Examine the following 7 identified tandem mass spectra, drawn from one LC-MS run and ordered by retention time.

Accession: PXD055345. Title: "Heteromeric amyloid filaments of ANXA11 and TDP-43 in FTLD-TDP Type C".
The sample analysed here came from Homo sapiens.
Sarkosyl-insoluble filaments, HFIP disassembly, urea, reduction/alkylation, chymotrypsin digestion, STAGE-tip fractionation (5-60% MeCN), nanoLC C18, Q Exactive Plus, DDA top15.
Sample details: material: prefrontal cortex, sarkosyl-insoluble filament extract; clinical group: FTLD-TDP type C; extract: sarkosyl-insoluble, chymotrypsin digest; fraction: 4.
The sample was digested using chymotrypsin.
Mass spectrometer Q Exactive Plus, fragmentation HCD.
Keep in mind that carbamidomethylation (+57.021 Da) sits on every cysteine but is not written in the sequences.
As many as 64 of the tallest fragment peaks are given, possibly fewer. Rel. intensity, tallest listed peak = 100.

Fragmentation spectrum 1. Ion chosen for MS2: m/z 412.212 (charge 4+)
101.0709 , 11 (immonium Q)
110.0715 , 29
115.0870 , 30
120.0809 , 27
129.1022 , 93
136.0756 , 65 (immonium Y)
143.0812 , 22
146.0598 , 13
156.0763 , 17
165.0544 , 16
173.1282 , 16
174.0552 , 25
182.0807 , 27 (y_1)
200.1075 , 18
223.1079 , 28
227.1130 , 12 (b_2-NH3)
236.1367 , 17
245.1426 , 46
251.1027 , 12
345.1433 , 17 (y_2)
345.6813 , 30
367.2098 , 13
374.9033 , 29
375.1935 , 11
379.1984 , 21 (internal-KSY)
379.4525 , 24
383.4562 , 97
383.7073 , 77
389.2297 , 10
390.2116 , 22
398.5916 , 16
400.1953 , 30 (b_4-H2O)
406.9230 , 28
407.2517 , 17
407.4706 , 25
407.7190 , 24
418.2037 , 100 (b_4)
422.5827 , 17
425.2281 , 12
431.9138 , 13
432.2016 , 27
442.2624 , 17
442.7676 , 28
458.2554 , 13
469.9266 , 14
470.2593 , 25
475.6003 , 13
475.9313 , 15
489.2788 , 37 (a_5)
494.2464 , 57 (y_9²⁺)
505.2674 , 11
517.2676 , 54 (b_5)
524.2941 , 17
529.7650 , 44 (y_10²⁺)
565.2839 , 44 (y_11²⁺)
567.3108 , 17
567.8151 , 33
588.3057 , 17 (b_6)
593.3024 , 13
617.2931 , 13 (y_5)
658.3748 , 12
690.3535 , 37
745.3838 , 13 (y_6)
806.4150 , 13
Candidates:
1. SRSSVAAGGQKGKSYY (prob. 0.99)
Elemental formula: C70H112N22O24
Cleavages seen: 8 of 15
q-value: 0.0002
Precursor neutral mass: 1644.819 Da

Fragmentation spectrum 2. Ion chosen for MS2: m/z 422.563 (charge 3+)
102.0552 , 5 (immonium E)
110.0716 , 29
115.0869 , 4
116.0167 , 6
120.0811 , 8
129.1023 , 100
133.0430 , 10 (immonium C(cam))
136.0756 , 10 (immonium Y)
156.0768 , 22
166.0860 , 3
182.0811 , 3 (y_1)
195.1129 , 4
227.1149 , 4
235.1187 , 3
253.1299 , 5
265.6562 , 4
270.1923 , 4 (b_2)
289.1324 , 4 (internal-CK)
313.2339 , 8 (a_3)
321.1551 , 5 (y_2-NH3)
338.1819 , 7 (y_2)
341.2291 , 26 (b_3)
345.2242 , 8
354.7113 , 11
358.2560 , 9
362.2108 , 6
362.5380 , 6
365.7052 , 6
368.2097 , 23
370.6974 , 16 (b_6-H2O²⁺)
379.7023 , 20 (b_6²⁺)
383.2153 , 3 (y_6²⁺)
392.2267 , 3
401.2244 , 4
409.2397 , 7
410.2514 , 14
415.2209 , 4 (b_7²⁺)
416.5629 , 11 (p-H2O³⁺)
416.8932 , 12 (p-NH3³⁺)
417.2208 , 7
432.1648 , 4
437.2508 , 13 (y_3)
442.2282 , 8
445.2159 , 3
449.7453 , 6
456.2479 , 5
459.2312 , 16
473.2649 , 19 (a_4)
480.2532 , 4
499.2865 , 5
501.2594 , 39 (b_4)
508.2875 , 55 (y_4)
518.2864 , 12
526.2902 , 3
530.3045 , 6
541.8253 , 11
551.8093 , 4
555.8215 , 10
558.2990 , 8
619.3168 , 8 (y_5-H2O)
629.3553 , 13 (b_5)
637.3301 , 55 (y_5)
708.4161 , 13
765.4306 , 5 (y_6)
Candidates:
1. RLACKEAVRY (prob. 0.99)
Elemental formula: C54H92N18O15S
Cleavages seen: 8 of 9
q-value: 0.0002
Precursor neutral mass: 1264.667 Da

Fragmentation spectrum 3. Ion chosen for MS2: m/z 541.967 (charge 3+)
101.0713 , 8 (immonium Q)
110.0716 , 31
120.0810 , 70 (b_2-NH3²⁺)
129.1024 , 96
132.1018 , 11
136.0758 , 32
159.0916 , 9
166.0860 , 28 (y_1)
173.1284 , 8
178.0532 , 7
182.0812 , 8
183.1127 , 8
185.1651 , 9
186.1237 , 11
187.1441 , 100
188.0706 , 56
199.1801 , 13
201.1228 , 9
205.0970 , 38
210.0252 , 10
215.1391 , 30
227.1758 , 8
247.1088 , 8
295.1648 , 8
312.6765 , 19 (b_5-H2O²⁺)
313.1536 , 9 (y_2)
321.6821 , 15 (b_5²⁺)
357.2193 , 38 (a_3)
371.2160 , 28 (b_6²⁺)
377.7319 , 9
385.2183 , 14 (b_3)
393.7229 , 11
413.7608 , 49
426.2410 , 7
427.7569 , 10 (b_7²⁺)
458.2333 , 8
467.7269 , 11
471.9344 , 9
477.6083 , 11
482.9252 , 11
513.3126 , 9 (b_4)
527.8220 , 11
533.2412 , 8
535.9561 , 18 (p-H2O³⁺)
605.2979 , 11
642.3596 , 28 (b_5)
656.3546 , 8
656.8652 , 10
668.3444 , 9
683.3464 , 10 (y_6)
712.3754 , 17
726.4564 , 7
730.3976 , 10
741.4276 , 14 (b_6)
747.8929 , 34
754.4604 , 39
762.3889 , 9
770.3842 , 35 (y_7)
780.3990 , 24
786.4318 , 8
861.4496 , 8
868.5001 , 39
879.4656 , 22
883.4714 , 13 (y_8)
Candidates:
1. RVEKEVISGKGQFF (prob. 0.99)
Elemental formula: C74H118N20O21
Cleavages seen: 8 of 13
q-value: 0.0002
Precursor neutral mass: 1622.879 Da

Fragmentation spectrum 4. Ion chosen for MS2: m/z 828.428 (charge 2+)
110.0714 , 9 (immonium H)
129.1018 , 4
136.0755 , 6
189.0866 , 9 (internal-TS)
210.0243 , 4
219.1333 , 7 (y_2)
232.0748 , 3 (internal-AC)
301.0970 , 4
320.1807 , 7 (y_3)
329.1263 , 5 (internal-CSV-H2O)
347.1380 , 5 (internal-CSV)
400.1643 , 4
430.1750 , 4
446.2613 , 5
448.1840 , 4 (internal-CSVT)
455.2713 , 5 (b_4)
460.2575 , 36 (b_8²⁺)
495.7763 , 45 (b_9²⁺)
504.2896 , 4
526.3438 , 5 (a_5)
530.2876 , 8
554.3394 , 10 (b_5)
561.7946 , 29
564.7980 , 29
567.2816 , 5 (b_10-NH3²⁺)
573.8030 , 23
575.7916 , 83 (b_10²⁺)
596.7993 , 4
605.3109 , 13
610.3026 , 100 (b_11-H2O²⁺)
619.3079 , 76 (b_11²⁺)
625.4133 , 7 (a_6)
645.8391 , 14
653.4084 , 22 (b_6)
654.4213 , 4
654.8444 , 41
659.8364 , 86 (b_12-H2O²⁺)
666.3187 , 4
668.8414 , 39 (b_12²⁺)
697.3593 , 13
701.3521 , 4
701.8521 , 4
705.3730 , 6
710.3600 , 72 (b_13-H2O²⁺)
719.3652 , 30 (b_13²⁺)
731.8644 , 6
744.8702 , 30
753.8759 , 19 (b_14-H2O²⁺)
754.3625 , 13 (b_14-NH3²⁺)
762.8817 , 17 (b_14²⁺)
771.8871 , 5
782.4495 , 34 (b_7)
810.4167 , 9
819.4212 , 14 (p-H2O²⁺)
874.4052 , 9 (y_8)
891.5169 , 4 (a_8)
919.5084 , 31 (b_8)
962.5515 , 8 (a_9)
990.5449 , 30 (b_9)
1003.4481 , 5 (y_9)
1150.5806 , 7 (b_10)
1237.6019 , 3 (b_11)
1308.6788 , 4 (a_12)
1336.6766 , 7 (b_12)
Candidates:
1. RGLQVVEHACSVTSL (prob. 0.99)
Elemental formula: C69H118N22O23S
Cleavages seen: 11 of 14
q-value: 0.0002
Precursor neutral mass: 1654.841 Da

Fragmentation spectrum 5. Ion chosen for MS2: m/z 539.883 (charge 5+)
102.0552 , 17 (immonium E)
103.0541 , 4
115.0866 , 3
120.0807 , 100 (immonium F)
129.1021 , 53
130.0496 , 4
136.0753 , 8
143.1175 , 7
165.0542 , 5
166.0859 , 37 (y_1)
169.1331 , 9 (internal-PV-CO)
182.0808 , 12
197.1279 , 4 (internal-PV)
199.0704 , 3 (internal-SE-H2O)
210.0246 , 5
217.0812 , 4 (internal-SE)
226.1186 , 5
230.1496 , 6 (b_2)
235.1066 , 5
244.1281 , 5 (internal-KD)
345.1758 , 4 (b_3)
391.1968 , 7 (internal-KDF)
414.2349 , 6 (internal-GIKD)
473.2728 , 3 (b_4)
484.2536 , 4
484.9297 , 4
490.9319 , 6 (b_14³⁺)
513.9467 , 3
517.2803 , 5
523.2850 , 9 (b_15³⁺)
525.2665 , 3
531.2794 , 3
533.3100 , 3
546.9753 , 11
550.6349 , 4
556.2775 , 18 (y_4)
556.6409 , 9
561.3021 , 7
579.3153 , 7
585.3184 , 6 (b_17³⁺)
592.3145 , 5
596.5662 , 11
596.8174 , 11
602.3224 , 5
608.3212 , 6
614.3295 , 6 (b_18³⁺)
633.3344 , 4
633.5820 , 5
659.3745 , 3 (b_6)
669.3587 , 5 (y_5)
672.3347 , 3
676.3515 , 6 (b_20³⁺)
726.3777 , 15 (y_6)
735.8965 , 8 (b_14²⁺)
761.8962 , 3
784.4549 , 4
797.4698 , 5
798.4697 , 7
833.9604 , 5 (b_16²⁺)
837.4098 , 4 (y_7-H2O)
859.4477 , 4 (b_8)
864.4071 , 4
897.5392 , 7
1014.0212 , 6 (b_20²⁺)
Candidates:
1. TKDKSVAEKNKGPSPVSSEGIKDFF (prob. 0.99)
Elemental formula: C119H191N31O40
Cleavages seen: 14 of 24
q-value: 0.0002
Precursor neutral mass: 2694.379 Da

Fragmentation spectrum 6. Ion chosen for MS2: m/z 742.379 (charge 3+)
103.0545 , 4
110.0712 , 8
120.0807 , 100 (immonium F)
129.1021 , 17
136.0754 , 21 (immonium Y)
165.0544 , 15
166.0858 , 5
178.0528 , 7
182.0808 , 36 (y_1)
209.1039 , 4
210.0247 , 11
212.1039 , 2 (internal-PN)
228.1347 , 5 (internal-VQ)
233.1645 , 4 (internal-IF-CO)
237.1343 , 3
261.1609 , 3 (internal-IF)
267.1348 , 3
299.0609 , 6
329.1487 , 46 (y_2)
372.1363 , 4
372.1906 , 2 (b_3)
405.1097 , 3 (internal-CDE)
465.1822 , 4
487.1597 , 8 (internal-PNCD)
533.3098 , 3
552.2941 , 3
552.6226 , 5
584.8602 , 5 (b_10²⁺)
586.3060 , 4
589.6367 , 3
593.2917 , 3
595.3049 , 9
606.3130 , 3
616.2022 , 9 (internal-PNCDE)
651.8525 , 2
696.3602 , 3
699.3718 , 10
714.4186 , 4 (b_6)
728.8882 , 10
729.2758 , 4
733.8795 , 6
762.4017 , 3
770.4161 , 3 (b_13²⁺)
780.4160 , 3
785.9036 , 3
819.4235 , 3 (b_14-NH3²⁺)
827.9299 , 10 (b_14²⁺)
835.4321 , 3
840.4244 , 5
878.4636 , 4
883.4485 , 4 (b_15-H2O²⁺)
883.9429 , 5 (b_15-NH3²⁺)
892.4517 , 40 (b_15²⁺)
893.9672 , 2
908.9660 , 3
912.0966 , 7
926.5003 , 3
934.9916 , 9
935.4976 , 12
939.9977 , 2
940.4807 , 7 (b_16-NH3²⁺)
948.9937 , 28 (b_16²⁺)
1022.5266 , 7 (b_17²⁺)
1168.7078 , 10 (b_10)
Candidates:
1. KNEITKKVQVPNCDEIFY (prob. 0.90)
Elemental formula: C99H157N25O31S
Cleavages seen: 8 of 17
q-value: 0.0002
Precursor neutral mass: 2224.115 Da

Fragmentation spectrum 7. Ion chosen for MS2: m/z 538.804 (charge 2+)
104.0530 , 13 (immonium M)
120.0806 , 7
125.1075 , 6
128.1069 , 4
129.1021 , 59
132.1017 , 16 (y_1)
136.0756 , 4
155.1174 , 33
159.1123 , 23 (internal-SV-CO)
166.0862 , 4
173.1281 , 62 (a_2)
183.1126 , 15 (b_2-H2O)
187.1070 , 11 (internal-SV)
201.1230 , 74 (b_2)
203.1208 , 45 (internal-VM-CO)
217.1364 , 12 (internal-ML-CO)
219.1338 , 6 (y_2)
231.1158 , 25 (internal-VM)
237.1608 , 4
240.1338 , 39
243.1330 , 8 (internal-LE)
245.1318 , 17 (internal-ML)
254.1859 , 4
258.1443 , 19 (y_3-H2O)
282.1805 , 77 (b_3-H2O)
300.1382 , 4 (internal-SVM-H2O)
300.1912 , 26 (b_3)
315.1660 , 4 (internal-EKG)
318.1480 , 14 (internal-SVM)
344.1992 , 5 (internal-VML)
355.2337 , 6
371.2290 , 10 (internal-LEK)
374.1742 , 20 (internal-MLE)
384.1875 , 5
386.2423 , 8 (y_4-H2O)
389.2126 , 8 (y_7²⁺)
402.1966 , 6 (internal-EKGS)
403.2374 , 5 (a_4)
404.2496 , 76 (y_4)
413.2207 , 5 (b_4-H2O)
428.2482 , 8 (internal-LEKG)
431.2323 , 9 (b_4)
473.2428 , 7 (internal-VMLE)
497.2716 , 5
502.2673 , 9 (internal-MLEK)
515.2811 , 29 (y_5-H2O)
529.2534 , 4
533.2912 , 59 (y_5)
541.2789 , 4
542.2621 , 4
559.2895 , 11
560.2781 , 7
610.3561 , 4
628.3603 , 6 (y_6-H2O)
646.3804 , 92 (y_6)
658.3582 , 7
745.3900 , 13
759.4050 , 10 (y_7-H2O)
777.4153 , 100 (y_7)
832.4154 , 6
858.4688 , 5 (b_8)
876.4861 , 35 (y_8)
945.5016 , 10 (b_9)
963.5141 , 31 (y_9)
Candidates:
1. LSVMLEKGSL (prob. 0.99)
Elemental formula: C47H85N11O15S
Cleavages seen: 8 of 9
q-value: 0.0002
Precursor neutral mass: 1075.593 Da